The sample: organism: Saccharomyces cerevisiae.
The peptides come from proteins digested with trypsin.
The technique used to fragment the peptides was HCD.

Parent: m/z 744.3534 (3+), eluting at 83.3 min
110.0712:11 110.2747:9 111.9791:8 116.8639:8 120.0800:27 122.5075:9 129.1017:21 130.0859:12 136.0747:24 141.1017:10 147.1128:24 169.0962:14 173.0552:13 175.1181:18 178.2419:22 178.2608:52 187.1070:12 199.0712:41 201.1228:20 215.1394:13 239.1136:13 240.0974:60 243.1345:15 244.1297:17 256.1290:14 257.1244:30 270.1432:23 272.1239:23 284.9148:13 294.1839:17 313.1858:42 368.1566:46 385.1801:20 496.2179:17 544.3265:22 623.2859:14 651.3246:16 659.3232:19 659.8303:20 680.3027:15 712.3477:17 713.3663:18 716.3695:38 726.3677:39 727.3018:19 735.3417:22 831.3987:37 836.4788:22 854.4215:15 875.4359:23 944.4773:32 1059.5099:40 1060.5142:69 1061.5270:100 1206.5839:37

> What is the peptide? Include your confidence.
QQQQQQQQFDIDGDLHFK (firm)

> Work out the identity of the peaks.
{"147.11": "y_1 +K", "294.18": "y_2 +F", "544.33": "y_4 +LH", "716.37": "y_6 +GD", "831.40": "y_7 +D", "944.48": "y_8 +I", "1059.51": "y_9 +D", "1206.58": "y_10 +F", "257.12": "b_2 +QQ", "385.18": "b_3 +Q", "129.10": "y_1-18", "130.09": "y_1-17", "239.11": "b_2-18", "240.10": "b_2-17", "368.16": "b_3-17", "496.22": "b_4-17", "623.29": "b_5-18", "110.07": "immonium H", "120.08": "immonium F"}

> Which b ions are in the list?
b2 and b3.

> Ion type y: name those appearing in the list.
y1, y2, y4, y6, y7, y8, y9 and y10.